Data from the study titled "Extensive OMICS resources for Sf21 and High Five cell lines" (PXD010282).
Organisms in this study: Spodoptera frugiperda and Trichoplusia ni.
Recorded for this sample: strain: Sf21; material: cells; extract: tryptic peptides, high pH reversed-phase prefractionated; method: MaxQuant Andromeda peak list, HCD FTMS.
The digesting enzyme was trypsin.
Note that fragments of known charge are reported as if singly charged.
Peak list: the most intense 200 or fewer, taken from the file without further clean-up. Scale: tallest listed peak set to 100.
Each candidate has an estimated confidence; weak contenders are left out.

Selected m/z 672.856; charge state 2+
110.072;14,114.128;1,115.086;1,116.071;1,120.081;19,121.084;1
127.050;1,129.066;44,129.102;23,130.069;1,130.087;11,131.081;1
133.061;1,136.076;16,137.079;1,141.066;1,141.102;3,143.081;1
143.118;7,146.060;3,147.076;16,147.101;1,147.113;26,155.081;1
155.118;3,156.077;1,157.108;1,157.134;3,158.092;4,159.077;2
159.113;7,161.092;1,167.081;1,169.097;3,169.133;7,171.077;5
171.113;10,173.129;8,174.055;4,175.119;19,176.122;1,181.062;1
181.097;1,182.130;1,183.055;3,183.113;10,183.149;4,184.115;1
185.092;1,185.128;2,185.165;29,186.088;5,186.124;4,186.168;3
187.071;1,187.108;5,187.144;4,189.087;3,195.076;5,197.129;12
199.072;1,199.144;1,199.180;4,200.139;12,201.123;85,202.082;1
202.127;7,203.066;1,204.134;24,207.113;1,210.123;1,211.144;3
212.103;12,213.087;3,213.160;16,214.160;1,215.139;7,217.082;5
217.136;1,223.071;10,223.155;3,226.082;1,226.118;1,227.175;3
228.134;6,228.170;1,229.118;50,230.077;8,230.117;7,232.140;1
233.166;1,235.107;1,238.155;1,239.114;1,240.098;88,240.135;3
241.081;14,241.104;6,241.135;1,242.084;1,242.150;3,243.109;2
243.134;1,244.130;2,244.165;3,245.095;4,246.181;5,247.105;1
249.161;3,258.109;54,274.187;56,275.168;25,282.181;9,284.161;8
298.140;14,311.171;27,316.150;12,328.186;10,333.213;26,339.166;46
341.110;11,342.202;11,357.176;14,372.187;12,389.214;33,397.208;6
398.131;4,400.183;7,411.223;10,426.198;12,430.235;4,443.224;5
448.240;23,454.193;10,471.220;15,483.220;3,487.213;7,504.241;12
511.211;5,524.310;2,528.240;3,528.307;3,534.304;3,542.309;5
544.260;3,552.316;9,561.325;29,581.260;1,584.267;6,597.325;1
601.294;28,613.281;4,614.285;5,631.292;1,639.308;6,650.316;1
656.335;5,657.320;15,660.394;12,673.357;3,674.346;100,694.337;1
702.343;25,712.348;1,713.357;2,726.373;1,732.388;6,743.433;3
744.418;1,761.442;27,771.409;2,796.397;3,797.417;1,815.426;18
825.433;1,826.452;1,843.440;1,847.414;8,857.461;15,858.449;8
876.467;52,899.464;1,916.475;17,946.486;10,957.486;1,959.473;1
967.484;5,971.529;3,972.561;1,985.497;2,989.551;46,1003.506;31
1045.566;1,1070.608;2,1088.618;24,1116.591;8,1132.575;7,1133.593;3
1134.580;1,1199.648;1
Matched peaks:
- 175.119: y1
- 274.187: y2
- 389.214: y3
- 504.241: y4
- 601.294: y5
- 702.343: y6
- 815.426: y7
- 916.475: y8
- 1003.506: y9
- 1116.591: y10
- 229.118: b2
- 342.202: b3
- 744.418: b7
- 157.108: y1-H2O
- 158.092: y1-NH3
- 372.187: y3-NH3
- 487.213: y4-NH3
- 584.267: y5-NH3
- 797.417: y7-H2O
- 985.497: y9-H2O
- 411.223: b4-H2O
- 201.123: a2
- 176.122: y1 isotope
- 202.127: a2 isotope
Candidate: DILSTLTPDDVR
Probability: 99%
Molecular formula: C57H97N15O22; Intensity explained: 24%; Bond coverage: 10 of 11; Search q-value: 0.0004; Observed mass: 1343.697 Da; Order not fixed by the main ion series: D1-I2